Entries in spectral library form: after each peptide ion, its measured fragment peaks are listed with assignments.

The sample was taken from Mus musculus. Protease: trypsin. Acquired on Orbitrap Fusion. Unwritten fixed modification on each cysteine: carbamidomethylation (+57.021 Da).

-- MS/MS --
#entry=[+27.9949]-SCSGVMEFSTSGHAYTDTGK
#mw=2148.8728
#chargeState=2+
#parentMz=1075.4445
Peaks
173.476 ... 260
204.134 ... 139 y(2)
224.871 ... 92
254.077 ... 134
275.351 ... 82
276.066 ... 103 b(2)
290.739 ... 91
305.183 ... 179 y(3)
345.088 ... 137 b(3)-H2O
356.542 ... 83
384.098 ... 188
402.106 ... 1000 b(4)-H2O
420.117 ... 723 b(4)
420.213 ... 108 y(4)
424.550 ... 84
471.750 ... 91
477.209 ... 92
491.199 ... 102
519.186 ... 728 b(5)
521.255 ... 133 y(5)
571.257 ... 98
586.076 ... 115
650.227 ... 141 b(6)
684.329 ... 143 y(6)
751.333 ... 112
755.359 ... 253 y(7)
779.267 ... 114 b(7)
816.358 ... 125 y(15)(2+)
826.341 ... 95
893.424 ... 97
949.430 ... 121 y(9)
991.701 ... 96
1017.350 ... 82
1036.470 ... 150 y(10)
1161.034 ... 88
1224.548 ... 254 y(12)
1225.532 ... 201
1371.610 ... 301 y(13)
1500.659 ... 161 y(14)
1501.653 ... 193 y(14) iso1
1514.816 ... 89
1631.689 ... 192 y(15)
1661.428 ... 101
1967.879 ... 162
1969.089 ... 116
Confidence in the match: probable, 90%